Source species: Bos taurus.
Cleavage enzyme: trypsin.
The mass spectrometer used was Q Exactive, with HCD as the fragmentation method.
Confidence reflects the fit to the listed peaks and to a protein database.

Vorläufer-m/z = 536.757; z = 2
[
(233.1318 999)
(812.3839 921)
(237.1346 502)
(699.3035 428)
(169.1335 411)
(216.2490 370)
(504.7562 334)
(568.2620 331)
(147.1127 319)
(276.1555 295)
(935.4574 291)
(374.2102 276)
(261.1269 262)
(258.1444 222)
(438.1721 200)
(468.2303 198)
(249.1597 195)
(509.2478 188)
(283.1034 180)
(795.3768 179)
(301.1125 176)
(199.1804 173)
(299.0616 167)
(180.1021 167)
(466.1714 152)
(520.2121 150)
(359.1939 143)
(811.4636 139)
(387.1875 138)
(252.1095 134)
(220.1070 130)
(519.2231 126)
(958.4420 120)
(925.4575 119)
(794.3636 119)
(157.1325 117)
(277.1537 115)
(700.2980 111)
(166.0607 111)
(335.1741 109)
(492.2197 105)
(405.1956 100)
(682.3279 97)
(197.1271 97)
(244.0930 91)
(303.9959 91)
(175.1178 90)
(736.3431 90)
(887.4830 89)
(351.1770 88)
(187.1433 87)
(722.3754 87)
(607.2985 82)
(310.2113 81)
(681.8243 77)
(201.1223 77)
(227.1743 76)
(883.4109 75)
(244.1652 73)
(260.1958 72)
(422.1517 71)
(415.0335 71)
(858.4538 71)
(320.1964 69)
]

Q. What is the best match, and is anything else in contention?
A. M(ox)ILMYEEK
Assignment confidence: almost certain, 99%

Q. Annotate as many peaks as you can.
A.
m/z 233.13: a2
m/z 812.38: y6
m/z 699.30: y5
m/z 504.76: prec-CH4SO++
m/z 568.26: y4
m/z 147.11: y1
m/z 276.16: y2
m/z 374.21: b3
m/z 261.13: b2
m/z 258.14: y2-H2O
m/z 387.19: y3-H2O
m/z 405.20: y3
m/z 197.13: b2-CH4SO
m/z 310.21: b3-CH4SO